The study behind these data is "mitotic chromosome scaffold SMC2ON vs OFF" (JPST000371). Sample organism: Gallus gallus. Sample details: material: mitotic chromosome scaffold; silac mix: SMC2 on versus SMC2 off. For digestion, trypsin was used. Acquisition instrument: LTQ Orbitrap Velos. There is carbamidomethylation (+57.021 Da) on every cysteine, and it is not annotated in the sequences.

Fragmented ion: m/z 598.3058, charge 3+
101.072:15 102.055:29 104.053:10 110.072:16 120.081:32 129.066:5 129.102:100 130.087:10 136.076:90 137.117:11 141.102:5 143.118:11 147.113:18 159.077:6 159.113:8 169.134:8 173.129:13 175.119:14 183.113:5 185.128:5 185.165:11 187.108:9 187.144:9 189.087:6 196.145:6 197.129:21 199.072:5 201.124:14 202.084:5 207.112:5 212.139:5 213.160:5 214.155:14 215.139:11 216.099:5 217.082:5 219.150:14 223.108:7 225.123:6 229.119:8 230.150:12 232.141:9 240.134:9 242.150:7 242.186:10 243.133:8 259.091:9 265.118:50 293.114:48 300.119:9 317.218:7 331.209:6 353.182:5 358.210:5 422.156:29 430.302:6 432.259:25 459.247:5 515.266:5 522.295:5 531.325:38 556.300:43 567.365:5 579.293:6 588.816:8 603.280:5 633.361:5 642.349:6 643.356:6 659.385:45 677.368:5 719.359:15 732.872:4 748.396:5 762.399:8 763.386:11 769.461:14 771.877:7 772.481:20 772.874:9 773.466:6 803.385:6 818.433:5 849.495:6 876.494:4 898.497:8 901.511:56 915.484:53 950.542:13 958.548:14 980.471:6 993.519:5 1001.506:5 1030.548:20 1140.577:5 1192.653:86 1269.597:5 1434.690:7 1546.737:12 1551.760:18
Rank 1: QLSYEEKPVYPHFR, 0.99
Modifications: none | Molecular formula: C84H121N21O23 | Share of listed intensity explained: 28% | Bond coverage: 9 of 13 | From protein: Serine/threonine-protein kinase VRK1 (VRK1, A0A8V0YTL9) | Protein's organism: Gallus gallus
Fragment matches: [(175.119, "y1"), (459.247, "y3"), (556.300, "y4"), (719.359, "y5"), (818.433, "y6"), (915.484, "y7"), (522.295, "y8^2+"), (732.872, "y11^2+"), (1551.760, "y12"), (242.150, "b2"), (225.123, "b2-17"), (603.280, "b5-18"), (101.072, "a1"), (214.155, "a2"), (422.156, "int(YEE)"), (102.055, "Imm-E"), (110.072, "Imm-H"), (120.081, "Imm-F"), (136.076, "Imm-Y")]